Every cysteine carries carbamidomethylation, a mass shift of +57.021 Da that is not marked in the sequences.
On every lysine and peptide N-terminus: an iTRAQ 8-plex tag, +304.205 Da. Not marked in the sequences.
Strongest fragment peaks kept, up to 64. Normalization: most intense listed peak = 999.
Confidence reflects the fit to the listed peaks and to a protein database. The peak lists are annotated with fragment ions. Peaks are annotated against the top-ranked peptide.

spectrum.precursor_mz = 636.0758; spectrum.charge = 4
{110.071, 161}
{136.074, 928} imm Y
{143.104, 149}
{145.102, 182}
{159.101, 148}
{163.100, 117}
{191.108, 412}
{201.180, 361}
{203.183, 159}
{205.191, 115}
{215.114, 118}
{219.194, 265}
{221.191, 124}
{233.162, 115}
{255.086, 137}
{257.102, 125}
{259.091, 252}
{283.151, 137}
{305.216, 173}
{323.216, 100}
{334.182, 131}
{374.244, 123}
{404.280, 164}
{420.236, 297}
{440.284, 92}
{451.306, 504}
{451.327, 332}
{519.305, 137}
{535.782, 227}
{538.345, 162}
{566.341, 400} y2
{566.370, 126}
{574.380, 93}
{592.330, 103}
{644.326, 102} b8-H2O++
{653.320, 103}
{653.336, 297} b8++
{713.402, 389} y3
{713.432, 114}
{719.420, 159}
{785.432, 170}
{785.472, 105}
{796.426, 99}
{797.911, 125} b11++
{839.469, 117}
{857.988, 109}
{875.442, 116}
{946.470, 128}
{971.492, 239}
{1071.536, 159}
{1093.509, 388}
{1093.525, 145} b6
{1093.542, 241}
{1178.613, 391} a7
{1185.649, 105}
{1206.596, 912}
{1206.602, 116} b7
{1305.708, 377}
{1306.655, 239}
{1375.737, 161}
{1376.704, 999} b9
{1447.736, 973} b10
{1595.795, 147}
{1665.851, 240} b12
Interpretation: MEREENLVAAFAYFDK
Estimated probability: 0.99
Mods: only the fixed ones; Theoretical neutral mass: 2540.3195 Da; Precursor mass error: -17.8 ppm; Cleavages seen: 9 of 15; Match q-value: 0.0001; Precursor neutral mass: 2540.274 Da; Residues the ladder does not order: M1-N6, D15-K16

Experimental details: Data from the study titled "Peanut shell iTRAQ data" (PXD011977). The sample derives from Arachis hypogaea. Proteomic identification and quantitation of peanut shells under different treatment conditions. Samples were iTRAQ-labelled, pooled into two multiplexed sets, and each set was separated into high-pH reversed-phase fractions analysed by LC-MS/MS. Recorded for this sample: run type: fraction series; material: shell; extract: high-pH reversed-phase peptide fraction; itraq channels: mixed treatment conditions. The proteins had been digested by trypsin. Instrument | TripleTOF 5600.